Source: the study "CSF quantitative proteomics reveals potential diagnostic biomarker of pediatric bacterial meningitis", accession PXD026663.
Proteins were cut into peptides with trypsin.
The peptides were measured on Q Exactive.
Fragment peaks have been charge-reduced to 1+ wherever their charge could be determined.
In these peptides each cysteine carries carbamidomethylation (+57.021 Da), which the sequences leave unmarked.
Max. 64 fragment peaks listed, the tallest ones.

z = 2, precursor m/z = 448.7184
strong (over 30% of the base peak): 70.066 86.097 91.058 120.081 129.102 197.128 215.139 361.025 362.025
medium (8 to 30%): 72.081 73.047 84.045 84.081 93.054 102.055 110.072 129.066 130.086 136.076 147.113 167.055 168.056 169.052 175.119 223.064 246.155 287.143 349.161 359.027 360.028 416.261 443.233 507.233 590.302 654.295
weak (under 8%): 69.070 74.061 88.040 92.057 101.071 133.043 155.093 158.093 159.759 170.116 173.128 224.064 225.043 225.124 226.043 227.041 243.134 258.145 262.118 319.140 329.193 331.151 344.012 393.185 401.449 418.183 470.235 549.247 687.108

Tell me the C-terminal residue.
R, that is, arginine.

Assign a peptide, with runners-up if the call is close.
EIFNM[Oxidation]AR
Match confidence: 0.99

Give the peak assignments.
| m/z | ion |
|---|---|
| 84.045 | imm. E-H2O |
| 86.097 | imm. L/I |
| 102.055 | a1 |
| 120.081 | imm. F |
| 158.093 | y1-NH3 |
| 175.119 | y1 |
| 215.139 | a2 |
| 225.124 | b2-H2O |
| 243.134 | b2 |
| 246.155 | y2 |
| 319.140 | y5-NH3++ |
| 329.193 | y3-CH4SO |
| 393.185 | y3 |
| 443.233 | y4-CH4SO |
| 507.233 | y4 |
| 590.302 | y5-CH4SO |
| 654.295 | y5 |

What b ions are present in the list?
b2.

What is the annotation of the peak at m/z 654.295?
Peak at m/z 654.295, assigned y5: the last 5 residues (FNMAR), charge 1+.

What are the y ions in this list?
y1, y2, y3, y4 and y5.